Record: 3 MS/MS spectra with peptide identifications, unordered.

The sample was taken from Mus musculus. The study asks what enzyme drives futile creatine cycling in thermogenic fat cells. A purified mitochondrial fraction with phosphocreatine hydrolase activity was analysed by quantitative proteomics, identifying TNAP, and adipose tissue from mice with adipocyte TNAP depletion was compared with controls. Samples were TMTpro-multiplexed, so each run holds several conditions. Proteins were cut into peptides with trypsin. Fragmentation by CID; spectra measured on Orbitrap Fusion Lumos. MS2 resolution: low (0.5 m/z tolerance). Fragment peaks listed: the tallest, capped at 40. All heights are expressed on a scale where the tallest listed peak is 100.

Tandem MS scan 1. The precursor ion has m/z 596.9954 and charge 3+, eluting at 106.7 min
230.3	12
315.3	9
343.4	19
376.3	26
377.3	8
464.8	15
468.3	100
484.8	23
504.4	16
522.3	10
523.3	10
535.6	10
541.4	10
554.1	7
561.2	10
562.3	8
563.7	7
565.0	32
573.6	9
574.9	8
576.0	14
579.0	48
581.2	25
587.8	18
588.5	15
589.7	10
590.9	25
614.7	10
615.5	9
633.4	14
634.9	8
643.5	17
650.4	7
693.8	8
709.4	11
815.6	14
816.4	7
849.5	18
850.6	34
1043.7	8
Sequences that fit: {"[TMT6plex]-ALEEANADLEQK[TMT6plex]": "probable, 90%"}
PTMs: a TMT 6/10/11-plex tag on the N-terminus and a TMT 6/10/11-plex tag on K12
Chemical formula: C71[13C]8H131N17[15N]2O27
Organism: Mus musculus
Order not shown by the fragments: A1-A7
Assignments: 376.3 -> y1, 377.3 -> y1 isotope, 464.8 -> b7++, 504.4 -> y2, 522.3 -> b8++, 579.0 -> b9++, 633.4 -> y3, 643.5 -> b10++, 1043.7 -> b8

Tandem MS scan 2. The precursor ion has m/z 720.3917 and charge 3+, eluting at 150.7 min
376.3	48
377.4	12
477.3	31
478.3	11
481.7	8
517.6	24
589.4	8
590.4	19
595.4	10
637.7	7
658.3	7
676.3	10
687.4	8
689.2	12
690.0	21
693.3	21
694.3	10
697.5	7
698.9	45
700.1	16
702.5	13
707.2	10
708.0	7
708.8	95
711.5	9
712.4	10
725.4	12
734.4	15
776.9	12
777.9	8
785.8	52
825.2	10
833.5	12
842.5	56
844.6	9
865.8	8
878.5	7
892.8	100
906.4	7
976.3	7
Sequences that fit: {"[+229.1629]-AAFGLSEAGFNTACLTK[+229.1629]": "probable, 90%"}
Organism: Mus musculus
Assignments: 376.3 -> y1, 377.4 -> y1 isotope, 477.3 -> y2, 478.3 -> y2 isotope, 517.6 -> b9++, 590.4 -> y3, 693.3 -> y4, 694.3 -> y4 isotope, 785.8 -> b14++, 892.8 -> b16++, 976.3 -> b8

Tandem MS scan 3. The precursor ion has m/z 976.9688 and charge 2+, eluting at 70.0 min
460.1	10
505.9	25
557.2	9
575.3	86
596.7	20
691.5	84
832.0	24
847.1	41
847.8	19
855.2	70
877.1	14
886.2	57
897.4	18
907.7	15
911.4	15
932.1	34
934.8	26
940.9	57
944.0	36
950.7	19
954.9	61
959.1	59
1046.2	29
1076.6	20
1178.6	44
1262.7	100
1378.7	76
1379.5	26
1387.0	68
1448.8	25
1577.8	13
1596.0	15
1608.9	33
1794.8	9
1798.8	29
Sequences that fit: {"[TMT6plex]-DDDAETGLTDGEEK[TMT6plex]": "secure, 99%"}
PTMs: a TMT 6/10/11-plex tag on the N-terminus and a TMT 6/10/11-plex tag on K14
Chemical formula: C74[13C]8H131N17[15N]2O35
Organism: Mus musculus
Order not shown by the fragments: A4-E5, T6-L8, T9-D10, G11-E12
Assignments: 460.1 -> b2, 557.2 -> b3-H2O, 575.3 -> b3, 691.5 -> y4, 907.7 -> y6, 1178.6 -> y9, 1262.7 -> b10, 1378.7 -> y11, 1448.8 -> b12, 1577.8 -> b13, 1608.9 -> y13